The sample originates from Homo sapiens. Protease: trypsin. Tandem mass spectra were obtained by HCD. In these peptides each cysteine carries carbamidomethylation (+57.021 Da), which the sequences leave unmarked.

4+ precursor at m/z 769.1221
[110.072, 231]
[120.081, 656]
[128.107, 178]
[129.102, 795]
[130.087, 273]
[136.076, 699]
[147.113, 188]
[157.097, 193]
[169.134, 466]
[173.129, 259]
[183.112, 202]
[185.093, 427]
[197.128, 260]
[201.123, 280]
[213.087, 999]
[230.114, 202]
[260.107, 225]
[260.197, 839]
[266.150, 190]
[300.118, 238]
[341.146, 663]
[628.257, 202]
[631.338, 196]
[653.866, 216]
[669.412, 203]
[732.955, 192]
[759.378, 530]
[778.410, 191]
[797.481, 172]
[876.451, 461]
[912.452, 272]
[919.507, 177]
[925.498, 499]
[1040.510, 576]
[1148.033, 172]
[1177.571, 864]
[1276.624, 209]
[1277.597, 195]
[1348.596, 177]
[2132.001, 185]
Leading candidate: VTTAASYSPDQEASFLQVHDFFQQDLK via the M+1 peak (90%)
Modifications: none
Backbone bonds with an ion: 10 of 26
Protein match: Voltage-dependent calcium channel gamma-4 subunit (CACNG4, Q9UBN1)
Organism: Homo sapiens
Precursor neutral mass: 3072.459 Da (M+1 peak)
Order not fixed by the main ion series: V1-T2, T3-A13, S14-F15, L16-Q17, D20-F21, Q23-D25
Ion assignments: 110.072 immonium H; 120.081 immonium F; 129.102 y1-18; 130.087 y1-17; 136.076 immonium Y; 147.113 y1; 157.097 internal-SP-28; 173.129 a2; 183.112 b2-18; 185.093 internal-SP; 201.123 b2; 213.087 internal-PD; 230.114 internal-AAS; 260.197 y2; 300.118 internal-SPD; 341.146 internal-PDQ; 628.257 internal-PDQEAS; 631.338 y5; 759.378 y12^2; 778.410 y6; 876.451 y14^2; 1040.510 y8; 1148.033 b21^2; 1177.571 y9; 1276.624 y10